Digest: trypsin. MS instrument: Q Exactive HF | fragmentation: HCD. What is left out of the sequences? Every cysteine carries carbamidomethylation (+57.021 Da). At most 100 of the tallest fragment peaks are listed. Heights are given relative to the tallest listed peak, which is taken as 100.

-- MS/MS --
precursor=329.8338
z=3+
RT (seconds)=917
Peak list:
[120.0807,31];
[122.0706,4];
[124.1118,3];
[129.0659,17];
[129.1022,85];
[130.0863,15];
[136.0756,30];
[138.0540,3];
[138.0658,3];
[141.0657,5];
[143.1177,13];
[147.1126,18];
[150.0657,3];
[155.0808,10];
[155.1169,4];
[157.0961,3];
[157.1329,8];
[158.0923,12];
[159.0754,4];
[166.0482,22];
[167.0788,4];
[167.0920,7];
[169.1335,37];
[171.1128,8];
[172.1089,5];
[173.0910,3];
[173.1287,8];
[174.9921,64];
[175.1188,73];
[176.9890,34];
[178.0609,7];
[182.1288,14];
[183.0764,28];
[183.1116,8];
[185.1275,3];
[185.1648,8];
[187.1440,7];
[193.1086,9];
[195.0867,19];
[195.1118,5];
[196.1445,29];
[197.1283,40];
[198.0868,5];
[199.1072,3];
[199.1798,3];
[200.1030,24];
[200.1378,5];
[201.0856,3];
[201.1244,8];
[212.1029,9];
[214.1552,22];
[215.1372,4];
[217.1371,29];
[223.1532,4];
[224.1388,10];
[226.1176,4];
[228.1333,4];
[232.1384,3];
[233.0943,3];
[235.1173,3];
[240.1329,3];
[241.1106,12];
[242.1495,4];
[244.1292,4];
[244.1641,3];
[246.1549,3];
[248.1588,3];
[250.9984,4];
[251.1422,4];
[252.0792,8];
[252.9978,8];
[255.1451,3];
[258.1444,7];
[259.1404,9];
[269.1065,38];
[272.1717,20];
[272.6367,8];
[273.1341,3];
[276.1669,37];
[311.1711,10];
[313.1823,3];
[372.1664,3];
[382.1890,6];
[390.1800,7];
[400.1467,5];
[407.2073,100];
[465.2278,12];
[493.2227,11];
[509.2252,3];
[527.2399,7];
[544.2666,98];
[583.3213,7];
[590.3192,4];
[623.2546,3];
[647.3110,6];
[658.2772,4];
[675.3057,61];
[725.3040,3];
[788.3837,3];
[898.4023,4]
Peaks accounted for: 175.1188 [y(1)]; 276.1669 [y(2)]; 407.2073 [y(3)]; 544.2666 [y(4)]; 272.6367 [y(4)^2+]; 675.3057 [y(5)]; 788.3837 [y(6)]; 200.1030 [b(2)]; 158.0923 [y(1)-NH3]; 259.1404 [y(2)-NH3]; 390.1800 [y(3)-NH3]; 527.2399 [y(4)-NH3]; 658.2772 [y(5)-NH3]; 183.0764 [b(2)-NH3]; 172.1089 [a(2)]; 382.1890 [internal IMH]; 400.1467 [internal MHM]
Call: AQIMHMTR (prob. 99%)
Theoretical neutral mass: 986.4790 Da | Error: +0.6 ppm | Cleavages seen: 6 of 7 | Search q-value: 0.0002 | Order not shown by the fragments: A1-Q2